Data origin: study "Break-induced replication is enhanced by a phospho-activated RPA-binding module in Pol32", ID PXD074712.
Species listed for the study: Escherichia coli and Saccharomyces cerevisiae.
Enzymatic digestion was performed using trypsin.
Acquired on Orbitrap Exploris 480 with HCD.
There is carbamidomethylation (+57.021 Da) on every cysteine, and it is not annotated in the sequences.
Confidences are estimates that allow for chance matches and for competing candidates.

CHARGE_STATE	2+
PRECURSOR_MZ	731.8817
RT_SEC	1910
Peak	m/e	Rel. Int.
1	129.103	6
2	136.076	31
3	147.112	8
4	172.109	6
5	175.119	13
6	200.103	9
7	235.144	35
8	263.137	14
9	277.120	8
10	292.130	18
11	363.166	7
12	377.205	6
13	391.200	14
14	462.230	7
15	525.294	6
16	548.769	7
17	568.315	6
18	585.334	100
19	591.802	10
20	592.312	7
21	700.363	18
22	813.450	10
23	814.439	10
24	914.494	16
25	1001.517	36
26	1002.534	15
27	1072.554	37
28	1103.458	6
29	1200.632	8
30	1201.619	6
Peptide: VYQASTLDPALER
Est. probability: 0.99
Calculated monoisotopic mass: 1461.7464 Da
Precursor error: +1.7 ppm
Bonds covered: 8 of 12
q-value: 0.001
From protein: Phosphoenolpyruvate-dependent phosphotransferase system (ptsP, P37177)
Protein positions: 197-209
What each peak is:
immonium Y	136.08
internal QA-CO	172.11
y1	175.12
internal QA	200.10
a2	235.14
b2	263.14
internal YQ	292.13
internal YQA	363.17
b3	391.20
b4	462.23
y5-NH3	568.32
y5	585.33
y11-H2O²⁺	591.80
y11-NH3²⁺	592.31
y6	700.36
y7	813.45
y8	914.49
y9	1001.52
y10	1072.55
y11	1200.63